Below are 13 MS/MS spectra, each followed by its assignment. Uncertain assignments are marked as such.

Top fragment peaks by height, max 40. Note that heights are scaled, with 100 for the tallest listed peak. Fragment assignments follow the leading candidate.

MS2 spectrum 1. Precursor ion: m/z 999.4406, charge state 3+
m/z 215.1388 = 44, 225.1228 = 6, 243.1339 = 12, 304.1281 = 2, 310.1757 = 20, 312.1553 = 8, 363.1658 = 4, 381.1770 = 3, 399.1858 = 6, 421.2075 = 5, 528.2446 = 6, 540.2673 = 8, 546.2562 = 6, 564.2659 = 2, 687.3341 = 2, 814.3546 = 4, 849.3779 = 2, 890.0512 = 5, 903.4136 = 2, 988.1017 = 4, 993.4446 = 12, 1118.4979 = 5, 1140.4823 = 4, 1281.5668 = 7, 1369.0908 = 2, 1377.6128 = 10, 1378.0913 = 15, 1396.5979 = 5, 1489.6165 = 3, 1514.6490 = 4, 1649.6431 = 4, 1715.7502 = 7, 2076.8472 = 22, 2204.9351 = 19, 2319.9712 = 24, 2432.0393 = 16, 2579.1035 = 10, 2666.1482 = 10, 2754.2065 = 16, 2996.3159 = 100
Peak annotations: -
Top candidate: none found

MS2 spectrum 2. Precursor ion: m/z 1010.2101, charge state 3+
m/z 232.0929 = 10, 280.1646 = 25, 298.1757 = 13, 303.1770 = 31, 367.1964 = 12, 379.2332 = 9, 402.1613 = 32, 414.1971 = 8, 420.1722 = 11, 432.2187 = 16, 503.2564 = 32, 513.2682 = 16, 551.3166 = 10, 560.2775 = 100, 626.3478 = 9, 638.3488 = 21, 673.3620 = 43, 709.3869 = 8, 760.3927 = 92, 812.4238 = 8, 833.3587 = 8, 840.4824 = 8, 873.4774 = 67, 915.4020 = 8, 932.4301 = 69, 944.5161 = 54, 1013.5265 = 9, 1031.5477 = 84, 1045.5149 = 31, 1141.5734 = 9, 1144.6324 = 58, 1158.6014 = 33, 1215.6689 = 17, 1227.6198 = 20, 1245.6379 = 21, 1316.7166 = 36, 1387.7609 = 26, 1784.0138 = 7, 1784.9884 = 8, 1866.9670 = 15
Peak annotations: 303.1770 = y2 +QR, 432.2187 = y3 +E, 503.2564 = y4 +A, 560.2775 = y5 +G, 673.3620 = y6 +L, 760.3927 = y7 +S, 873.4774 = y8 +L, 944.5161 = y9 +A, 1031.5477 = y10 +S, 1144.6324 = y11 +L, 1215.6689 = y12 +A, 1316.7166 = y13 +T, 1387.7609 = y14 +A, 232.0929 = b2 +(cam)-SS, 420.1722 = b4 +TS, 833.3587 = b8, 932.4301 = b9 +V, 1045.5149 = b10 +L, 1158.6014 = b11 +L, 1245.6379 = b12 +S, 402.1613 = b4-H2O, 915.4020 = b9-NH3, 1141.5734 = b11-NH3, 1227.6198 = b12-H2O, 1866.9670 = b19-H2O, 280.1646 = int LSP-H2O, 298.1757 = int LSP, 414.1971 = int PTTN, 513.2682 = int PTTNV, 626.3478 = int PTTNVL
Top candidate: (cam)-SSTSPTTNVLLSPLSVATALSALSLGAEQR
Estimated confidence: 30%
Could also be: none found

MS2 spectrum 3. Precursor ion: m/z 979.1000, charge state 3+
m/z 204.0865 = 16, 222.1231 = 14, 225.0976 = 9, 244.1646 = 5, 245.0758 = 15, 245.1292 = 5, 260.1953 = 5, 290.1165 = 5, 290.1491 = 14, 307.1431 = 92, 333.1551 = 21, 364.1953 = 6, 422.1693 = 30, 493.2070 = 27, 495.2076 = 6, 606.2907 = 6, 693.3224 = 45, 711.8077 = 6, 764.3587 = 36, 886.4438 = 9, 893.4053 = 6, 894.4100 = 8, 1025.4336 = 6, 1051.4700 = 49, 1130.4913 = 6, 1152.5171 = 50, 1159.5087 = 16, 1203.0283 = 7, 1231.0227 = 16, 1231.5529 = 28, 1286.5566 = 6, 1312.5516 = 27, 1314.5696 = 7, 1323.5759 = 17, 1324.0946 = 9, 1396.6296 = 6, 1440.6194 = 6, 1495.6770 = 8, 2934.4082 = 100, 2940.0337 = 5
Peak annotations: 307.1431 = y2 +C(cam)K, 422.1693 = y3 +D, 493.2070 = y4 +A, 606.2907 = y5 +L, 693.3224 = y6 +S, 764.3587 = y7 +A, 893.4053 = y8 +E, 1051.4700 = y10 +GT, 1152.5171 = y11 +T, 1312.5516 = y12 +C(cam), 1440.6194 = y13 +Q, 1025.4336 = y18^2, 1130.4913 = y20^2 +PI, 1323.5759 = y25^2, 290.1491 = b3 +AAF, 886.4438 = b10, 1495.6770 = b15, 290.1165 = y2-NH3, 711.8077 = y13-H2O^2, 1286.5566 = y24-NH3^2, 1314.5696 = y25-H2O^2, 245.1292 = int IM, 333.1551 = int FGQ
Top candidate: AAFGQGSGPIMLDEVQC(cam)TGTEASLADC(cam)K + a sodium ion in place of a proton (+21.982 Da) (site open)
Estimated confidence: 90%
Could also be: none found
Species: Homo sapiens

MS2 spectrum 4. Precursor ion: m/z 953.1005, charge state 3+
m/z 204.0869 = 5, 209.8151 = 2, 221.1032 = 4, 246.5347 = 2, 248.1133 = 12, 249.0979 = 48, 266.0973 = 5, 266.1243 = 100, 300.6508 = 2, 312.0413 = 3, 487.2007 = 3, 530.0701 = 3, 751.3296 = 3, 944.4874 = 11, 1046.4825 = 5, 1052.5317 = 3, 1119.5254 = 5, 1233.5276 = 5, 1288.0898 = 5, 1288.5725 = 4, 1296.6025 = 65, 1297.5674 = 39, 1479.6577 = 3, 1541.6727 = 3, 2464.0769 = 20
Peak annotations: 1052.5317 = y8, 1119.5254 = y18^2, 1296.6025 = y21^2 +PQE, 266.1243 = b2 +HQ, 1288.0898 = y21-NH3^2, 248.1133 = b2-H2O, 249.0979 = b2-NH3
Top candidate: HQPQEFPTYVEPTNDEIC(cam)EAFRK, carrying a sodium ion in place of a proton (+21.982 Da) at an undetermined site
Estimated confidence: 40%
Could also be: none found

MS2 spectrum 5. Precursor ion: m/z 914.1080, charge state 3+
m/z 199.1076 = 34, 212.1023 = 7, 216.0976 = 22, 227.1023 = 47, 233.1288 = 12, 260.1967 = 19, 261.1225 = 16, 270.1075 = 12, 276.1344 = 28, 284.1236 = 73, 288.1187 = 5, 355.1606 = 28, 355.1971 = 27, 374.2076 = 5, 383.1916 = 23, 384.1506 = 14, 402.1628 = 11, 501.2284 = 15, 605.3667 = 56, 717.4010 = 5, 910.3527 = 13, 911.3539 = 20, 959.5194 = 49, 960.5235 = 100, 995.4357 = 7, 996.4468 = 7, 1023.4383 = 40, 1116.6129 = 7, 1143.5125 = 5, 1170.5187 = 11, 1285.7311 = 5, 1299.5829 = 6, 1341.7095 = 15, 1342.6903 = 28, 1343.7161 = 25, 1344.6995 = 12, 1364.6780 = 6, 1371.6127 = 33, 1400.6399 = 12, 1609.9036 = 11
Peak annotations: 260.1967 = y2 +LK, 605.3667 = y5 +PTF, 959.5194 = y8 +PEQ, 1341.7095 = y12, 910.3527 = b9, 1023.4383 = b10 +I, 1170.5187 = b11 +F, 284.1236 = int GPE, 355.1606 = int PEQ, 374.2076 = int PYI, 383.1916 = int PEGV
Top candidate: GAGPESEPYIFQTPEGVPEQPTFLK + a sodium ion in place of a proton (+21.982 Da) (site open)
Estimated confidence: 40%
Could also be: none found

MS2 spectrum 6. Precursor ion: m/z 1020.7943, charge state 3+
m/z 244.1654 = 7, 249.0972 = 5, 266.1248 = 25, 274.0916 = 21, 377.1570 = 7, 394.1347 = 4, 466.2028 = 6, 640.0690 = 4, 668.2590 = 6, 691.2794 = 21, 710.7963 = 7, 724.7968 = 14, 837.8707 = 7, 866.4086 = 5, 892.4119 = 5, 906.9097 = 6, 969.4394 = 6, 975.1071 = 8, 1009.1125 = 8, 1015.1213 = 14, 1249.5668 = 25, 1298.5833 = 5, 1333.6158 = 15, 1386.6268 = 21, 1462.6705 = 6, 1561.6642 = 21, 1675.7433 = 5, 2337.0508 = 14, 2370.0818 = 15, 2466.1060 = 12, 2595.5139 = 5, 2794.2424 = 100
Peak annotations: 691.2794 = y6, 1249.5668 = y12, 1386.6268 = y13 +H, 1333.6158 = y25^2, 975.1071 = y27^3 +QE, 266.1248 = b2 +HQ, 466.2028 = b4 +EA, 668.2590 = b12^2, 724.7968 = b13^2 +L, 1561.6642 = b14 +I, 837.8707 = b15^2 +L, 2370.0818 = b22, 249.0972 = b2-NH3, 377.1570 = b3-H2O, 969.4394 = b18-H2O^2, 1015.1213 = prec-NH3^3
Top candidate: HQEAQEAC(cam)SSQGLILHGSGMLLPC(cam)GSDR with a sodium ion in place of a proton (+21.982 Da) (unlocalised)
Estimated confidence: 40%
Could also be: none found

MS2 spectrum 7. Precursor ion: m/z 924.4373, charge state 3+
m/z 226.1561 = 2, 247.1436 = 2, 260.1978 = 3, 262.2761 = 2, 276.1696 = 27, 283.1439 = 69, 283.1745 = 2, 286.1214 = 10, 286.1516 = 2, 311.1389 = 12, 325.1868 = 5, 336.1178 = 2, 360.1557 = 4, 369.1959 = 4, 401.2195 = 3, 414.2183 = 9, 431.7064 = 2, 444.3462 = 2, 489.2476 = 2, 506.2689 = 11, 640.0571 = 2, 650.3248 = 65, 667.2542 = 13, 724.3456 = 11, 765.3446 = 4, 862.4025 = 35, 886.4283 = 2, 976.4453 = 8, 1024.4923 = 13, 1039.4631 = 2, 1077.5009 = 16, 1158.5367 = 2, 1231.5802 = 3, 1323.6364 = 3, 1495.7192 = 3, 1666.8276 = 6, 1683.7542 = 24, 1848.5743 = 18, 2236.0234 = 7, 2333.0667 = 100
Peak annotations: 506.2689 = y4, 650.3248 = y6 +GS, 765.3446 = y7 +D, 862.4025 = y8 +P, 431.7064 = y8^2, 976.4453 = y9 +N, 1077.5009 = y10 +T, 1323.6364 = y12 +FV, 1666.8276 = y15 +LMV, 1024.4923 = y18^2 +PFD(na), 2236.0234 = y20 +GM, 2333.0667 = y21 +P, 311.1389 = b2 +YF, 724.3456 = b6, 489.2476 = y4-NH3, 1158.5367 = y11-H2O, 283.1439 = a2, 226.1561 = int KP, 247.1436 = int VF, 276.1696 = int FK, 283.1745 = int KPG, 286.1214 = int PGM, 414.2183 = int KPGM, 667.2542 = int PGMPFD(na)
Top candidate: YFKPGMPFDLMVFVTNPDGSPAYR with a sodium ion in place of a proton (+21.982 Da); the site is not settled
Estimated confidence: 90%
Could also be: none found
Species: Homo sapiens

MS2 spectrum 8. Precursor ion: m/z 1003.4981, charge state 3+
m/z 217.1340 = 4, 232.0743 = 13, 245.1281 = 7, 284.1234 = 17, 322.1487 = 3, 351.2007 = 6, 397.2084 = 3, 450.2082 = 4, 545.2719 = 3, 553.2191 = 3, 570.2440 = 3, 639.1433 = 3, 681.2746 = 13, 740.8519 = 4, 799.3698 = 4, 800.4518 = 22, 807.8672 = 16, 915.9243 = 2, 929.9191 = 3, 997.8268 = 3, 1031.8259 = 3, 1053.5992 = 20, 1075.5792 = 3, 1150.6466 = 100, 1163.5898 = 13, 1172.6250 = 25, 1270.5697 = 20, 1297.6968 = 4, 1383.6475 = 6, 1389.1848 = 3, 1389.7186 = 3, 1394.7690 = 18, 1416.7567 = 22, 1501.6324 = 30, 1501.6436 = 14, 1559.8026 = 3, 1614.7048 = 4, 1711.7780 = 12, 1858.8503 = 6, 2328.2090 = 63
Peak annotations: 800.4518 = y7, 1053.5992 = y10 +PGV, 1150.6466 = y11 +P, 1297.6968 = y12 +F, 1394.7690 = y13 +P, 2328.2090 = y22, 1389.1848 = y26^2, 232.0743 = b2 +AC(cam), 553.2191 = b5 +PSH, 681.2746 = b6 +Q, 1501.6324 = b14, 1614.7048 = b15 +L, 807.8672 = b15^2, 1711.7780 = b16 +P, 1858.8503 = b17 +F, 929.9191 = b17^2, 997.8268 = prec-NH3^3, 217.1340 = int PF-CO, 245.1281 = int PF, 322.1487 = int PSH, 351.2007 = int PPGV, 450.2082 = int PSHQ
Top candidate: AC(cam)PSHQPDISSGLELPFPPGVPTLDNIK plus a sodium ion in place of a proton (+21.982 Da), site not determined
Estimated confidence: 40%
Could also be: none found

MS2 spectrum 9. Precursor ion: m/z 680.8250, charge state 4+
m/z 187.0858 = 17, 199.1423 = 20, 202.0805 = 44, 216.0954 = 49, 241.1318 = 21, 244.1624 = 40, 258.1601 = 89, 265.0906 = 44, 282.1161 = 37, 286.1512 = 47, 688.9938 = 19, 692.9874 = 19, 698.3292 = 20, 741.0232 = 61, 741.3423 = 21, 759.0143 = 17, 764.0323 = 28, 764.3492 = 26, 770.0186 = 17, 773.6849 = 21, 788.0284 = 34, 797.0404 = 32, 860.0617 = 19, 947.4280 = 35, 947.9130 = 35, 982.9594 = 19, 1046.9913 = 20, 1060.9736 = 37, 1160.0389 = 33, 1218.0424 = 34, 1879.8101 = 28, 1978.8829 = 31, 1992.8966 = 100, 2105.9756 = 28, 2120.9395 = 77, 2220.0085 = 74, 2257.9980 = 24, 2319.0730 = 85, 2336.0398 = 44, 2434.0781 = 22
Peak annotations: -
Top candidate: unknown

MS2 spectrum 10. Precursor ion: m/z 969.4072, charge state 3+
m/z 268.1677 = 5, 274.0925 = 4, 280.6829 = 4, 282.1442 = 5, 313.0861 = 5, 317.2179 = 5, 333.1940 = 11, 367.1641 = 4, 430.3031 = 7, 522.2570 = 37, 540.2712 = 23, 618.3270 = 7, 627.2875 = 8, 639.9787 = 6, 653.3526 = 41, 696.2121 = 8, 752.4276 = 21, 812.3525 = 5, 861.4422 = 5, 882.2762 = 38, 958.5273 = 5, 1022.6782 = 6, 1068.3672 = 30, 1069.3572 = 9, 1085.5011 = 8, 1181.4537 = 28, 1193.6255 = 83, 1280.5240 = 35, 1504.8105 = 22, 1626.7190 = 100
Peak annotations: 627.2875 = y5, 812.3525 = y7 +NA, 1626.7190 = y14, 696.2121 = b6, 882.2762 = b8 +GE, 1068.3672 = b9 +W, 1181.4537 = b10 +L, 1280.5240 = b11 +V, 268.1677 = int PIG
Top candidate: M(ox)YC(cam)GAD(-h2o)GEWLVPIGNC(cam)LC(cam)NAGHEER
Estimated confidence: 35%
Could also be: none found

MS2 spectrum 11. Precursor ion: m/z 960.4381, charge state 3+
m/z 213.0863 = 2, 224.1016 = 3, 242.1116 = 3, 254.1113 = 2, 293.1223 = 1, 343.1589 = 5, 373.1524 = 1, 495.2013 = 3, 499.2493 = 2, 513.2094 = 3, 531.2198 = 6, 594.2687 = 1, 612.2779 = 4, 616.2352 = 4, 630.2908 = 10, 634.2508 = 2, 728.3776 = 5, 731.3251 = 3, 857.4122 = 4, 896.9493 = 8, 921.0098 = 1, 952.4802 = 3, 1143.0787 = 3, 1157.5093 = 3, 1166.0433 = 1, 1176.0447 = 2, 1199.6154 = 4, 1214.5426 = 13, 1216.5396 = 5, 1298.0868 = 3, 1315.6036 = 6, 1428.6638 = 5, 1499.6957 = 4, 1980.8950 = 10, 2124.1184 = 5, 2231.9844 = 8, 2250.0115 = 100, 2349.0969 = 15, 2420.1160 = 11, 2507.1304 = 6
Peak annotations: 728.3776 = y6, 857.4122 = y7 +E, 1157.5093 = y10 +GNE, 1214.5426 = y11 +G, 1315.6036 = y12 +T, 1428.6638 = y13 +I, 1499.6957 = y14 +A, 2250.0115 = y21, 2349.0969 = y22 +V, 2420.1160 = y23 +A, 2507.1304 = y24 +S, 373.1524 = b4, 531.2198 = b6 +SA, 630.2908 = b7 +V, 2231.9844 = y21-H2O, 1166.0433 = y22-H2O^2, 513.2094 = b6-H2O, 612.2779 = b7-H2O, 224.1016 = int GPS-H2O, 242.1116 = int GPS, 343.1589 = int PSSA
Top candidate: MGPSSAVPGDSMQLAITGGNEEGFFTTR with a sodium ion in place of a proton (+21.982 Da) (unlocalised)
Estimated confidence: 40%
Could also be: none found

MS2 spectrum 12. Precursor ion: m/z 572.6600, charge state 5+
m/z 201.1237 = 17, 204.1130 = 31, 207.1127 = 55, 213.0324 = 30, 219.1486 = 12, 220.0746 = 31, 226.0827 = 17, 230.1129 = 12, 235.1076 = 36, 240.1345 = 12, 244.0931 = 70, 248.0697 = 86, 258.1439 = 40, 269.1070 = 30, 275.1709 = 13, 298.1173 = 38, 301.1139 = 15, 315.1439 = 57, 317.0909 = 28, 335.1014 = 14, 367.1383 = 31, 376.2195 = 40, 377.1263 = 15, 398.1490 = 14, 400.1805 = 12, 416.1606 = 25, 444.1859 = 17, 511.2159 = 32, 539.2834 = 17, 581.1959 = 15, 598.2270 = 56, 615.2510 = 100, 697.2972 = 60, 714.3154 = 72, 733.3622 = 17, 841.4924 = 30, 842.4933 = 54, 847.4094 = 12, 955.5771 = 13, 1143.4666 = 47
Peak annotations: 275.1709 = y2 +QK, 376.2195 = y3 +T, 539.2834 = y4 +Y, 733.3622 = y5 +H(cam), 847.4094 = y6 +N, 315.1439 = b2 +WQ, 444.1859 = b3 +E, 615.2510 = b5 +GN, 714.3154 = b6 +V, 258.1439 = y2-NH3, 298.1173 = b2-NH3, 598.2270 = b5-NH3, 697.2972 = b6-NH3, 207.1127 = int FS-CO, 220.0746 = int SC(cam)-CO, 230.1129 = int TQ, 235.1076 = int FS, 248.0697 = int SC(cam), 269.1070 = int MH, 301.1139 = int EGN, 317.0909 = int SC(cam)S-H2O, 335.1014 = int SC(cam)S, 398.1490 = int MHE, 400.1805 = int EGNV
Top candidate: WQEGNVFSC(cam)SVMHEALHNH(cam)YTQK
Estimated confidence: 40%
Could also be: none found

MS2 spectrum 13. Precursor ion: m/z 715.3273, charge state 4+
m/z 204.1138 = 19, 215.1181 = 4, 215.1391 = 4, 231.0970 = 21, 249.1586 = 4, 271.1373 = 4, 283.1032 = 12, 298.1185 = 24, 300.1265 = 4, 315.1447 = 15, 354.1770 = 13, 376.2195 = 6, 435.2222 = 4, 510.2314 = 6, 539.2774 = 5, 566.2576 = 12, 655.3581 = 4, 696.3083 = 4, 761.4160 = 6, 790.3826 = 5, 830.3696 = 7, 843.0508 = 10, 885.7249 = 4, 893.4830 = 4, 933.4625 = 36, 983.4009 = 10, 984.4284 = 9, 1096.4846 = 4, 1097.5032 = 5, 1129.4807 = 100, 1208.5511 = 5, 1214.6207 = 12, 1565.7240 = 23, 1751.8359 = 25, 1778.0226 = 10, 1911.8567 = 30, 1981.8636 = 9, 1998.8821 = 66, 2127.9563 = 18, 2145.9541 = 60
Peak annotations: 376.2195 = y3 +TQK, 539.2774 = y4 +Y, 790.3826 = y6 +NH, 1565.7240 = y12, 1751.8359 = y14 +SV, 1911.8567 = y15 +C(cam), 1998.8821 = y16 +S, 2145.9541 = y17 +F, 1208.5511 = y20^2 +GNV, 315.1447 = b2 +WQ, 1981.8636 = y16-NH3, 2127.9563 = y17-H2O, 298.1185 = b2-NH3, 696.3083 = b6-NH3, 271.1373 = int GNV
Top candidate: WQQGNVFSC(cam)SVMHEALH(cam)NHYTQK
Estimated confidence: 15%
Could also be: WQQGNVFSC(cam)SVMH(cam)EALHNHYTQK - 15%; WQQGNVFSC(cam)SVMHE(cam)ALHNHYTQK - 5%
These differ only in where the modification sits.

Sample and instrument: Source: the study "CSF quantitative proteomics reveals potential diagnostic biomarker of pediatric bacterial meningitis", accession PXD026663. The sample is from Homo sapiens. Cleavage enzyme: trypsin. The spectra were recorded on Q Exactive. Note that fragments of known charge are reported as if singly charged.